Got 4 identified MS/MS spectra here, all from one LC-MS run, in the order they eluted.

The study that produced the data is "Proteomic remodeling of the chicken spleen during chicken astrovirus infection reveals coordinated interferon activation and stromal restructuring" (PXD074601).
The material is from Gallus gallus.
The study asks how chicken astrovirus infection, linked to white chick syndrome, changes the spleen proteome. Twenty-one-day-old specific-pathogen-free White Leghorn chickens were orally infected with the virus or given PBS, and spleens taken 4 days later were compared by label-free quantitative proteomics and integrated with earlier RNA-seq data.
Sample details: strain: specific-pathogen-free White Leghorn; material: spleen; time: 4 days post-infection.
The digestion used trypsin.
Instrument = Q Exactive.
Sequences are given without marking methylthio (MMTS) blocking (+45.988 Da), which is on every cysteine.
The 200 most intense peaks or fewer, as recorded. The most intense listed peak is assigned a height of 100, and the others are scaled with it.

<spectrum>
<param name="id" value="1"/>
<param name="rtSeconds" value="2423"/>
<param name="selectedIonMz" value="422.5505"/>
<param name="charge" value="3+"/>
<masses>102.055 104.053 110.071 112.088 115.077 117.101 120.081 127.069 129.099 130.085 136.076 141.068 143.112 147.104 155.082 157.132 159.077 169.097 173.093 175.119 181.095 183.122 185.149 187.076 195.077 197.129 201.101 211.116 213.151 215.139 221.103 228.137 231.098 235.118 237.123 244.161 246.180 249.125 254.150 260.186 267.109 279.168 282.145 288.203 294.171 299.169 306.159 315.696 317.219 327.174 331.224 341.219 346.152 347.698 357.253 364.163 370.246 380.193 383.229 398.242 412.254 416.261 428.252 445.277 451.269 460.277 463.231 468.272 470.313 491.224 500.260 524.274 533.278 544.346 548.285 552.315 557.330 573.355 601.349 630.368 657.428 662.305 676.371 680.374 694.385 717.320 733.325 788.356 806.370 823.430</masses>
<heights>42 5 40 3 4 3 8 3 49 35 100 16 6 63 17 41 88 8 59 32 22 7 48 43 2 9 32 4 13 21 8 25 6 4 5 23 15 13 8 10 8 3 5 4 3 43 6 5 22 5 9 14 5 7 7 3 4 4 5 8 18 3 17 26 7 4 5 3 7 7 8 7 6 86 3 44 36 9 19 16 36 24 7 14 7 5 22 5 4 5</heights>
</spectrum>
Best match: AEELEHPEALK [probable, 90%]
Annotation:
102.055	imm(E)
110.071	imm(H)
130.085	y1-17
173.093	a2
279.168	y5^2
346.152	b6-18^2
347.698	y6^2
460.277	y4
524.274	y9-18^2
533.278	y9^2
557.330	y5
676.371	y6-18
694.385	y6
788.356	b7-18
806.370	b7
823.430	y7

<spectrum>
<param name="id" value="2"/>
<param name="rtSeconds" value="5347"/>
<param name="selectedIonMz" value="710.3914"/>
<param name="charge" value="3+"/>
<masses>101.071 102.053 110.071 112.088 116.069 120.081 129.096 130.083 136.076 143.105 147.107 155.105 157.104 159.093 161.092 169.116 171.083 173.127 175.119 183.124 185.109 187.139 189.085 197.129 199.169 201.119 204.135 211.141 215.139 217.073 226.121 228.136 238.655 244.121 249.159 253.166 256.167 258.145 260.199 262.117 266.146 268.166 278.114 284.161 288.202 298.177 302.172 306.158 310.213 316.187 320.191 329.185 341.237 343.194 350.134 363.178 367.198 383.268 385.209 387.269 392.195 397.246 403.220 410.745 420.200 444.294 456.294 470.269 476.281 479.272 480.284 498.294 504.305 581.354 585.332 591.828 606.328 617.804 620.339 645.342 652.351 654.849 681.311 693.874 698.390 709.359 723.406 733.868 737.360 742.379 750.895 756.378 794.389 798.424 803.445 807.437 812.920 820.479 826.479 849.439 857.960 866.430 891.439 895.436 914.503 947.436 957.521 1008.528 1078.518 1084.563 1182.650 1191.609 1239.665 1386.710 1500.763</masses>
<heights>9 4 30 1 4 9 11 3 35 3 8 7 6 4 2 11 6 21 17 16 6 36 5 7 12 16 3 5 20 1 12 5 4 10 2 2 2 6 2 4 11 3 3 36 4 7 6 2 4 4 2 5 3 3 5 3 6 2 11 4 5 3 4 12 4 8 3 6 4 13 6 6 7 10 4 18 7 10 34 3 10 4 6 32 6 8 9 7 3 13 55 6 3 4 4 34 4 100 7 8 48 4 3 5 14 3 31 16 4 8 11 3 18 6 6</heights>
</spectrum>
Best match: ISTLTINFGPQHPAAHGVLR [secure, 99%]
Annotation:
101.071	imm(Q)
110.071	imm(H)
112.088	imm(R-17)
120.081	imm(F)
161.092	internal ST-28
173.127	a2
175.119	y1
189.085	internal ST
197.129	internal TL-18
215.139	internal TL
226.121	internal PQ
228.136	internal IN
262.117	internal NF
284.161	b3-18
288.202	y2
298.177	internal TLT-18
302.172	b3
306.158	internal HPA
316.187	internal TLT
329.185	internal TIN
363.178	internal PQH
387.269	y3
397.246	b4-18
403.220	internal STLT
410.745	y8^2
420.200	internal GPQH
444.294	y4
479.272	y9^2
498.294	b5-18
581.354	y5
591.828	y11^2
620.339	y12^2
693.874	y13^2
742.379	y14-17^2
750.895	y14^2
803.445	y8-17
807.437	y15^2
820.479	y8
849.439	y16-17^2
857.960	y16^2
914.503	y17^2
1182.650	y11
1239.665	y12
1500.763	y14

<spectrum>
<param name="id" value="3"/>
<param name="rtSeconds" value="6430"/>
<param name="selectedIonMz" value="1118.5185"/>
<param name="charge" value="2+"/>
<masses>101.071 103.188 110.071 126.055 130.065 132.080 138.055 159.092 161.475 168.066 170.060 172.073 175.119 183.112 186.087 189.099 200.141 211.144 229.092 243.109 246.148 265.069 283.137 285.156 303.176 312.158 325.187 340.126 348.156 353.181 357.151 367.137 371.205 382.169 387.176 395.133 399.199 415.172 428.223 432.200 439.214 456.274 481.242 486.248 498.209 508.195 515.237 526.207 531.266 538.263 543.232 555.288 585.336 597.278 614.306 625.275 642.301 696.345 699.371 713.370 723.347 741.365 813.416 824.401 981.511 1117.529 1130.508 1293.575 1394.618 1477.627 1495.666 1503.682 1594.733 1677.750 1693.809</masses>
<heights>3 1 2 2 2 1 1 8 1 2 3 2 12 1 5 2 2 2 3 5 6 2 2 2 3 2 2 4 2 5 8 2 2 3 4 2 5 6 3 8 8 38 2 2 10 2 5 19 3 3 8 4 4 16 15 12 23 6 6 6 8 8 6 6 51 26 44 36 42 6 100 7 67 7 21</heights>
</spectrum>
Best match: WGGGGQVVTTYCPANNEPIAR [secure, 99%]
Annotation:
101.071	imm(Q)
159.092	imm(W)
172.073	internal GGG
175.119	y1
186.087	internal GQ
211.144	internal PI
229.092	internal NN
243.109	internal GGQ
283.137	internal PAN
285.156	internal GQV
387.176	a5
415.172	b5
515.237	a6
526.207	b6-17
543.232	b6
585.336	y5
614.306	a7
625.275	b7-17
642.301	b7
699.371	y6
713.370	a8
741.365	b8
813.416	y7
824.401	b9-18
981.511	y9
1130.508	y10
1293.575	y11
1394.618	y12
1495.666	y13
1594.733	y14
1693.809	y15

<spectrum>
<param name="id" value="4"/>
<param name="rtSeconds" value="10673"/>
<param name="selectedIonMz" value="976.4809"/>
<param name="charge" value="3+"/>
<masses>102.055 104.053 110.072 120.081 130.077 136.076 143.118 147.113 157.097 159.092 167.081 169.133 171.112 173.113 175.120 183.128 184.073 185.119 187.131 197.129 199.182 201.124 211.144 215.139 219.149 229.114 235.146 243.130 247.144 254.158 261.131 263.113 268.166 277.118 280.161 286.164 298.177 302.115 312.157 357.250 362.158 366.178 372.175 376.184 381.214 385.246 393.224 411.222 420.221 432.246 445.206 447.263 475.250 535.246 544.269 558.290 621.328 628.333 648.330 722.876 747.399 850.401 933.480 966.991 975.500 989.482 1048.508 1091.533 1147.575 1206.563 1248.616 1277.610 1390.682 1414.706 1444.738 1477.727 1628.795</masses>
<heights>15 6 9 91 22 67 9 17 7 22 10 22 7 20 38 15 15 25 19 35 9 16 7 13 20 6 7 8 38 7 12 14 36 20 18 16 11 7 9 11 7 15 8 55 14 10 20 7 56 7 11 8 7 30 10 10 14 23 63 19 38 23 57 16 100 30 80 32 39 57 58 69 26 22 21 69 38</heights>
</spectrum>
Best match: ATLVCLINDFYPSPVTVDWVIDGSTR [probable, 90%]
Annotation:
120.081	imm(F)
136.076	imm(Y)
159.092	imm(W)
169.133	internal PV-28
175.120	y1
197.129	internal PV
201.124	internal VT
215.139	internal TL
268.166	b3-18
298.177	internal PVT
302.115	internal DW
357.250	a4
362.158	internal LVC
381.214	internal PSPV
385.246	b4
420.221	y4
445.206	internal YPSP
535.246	y5
648.330	y6
722.876	y13^2
747.399	y7
933.480	y8
989.482	b9
1048.508	y9
1147.575	y10
1248.616	y11
1444.738	y13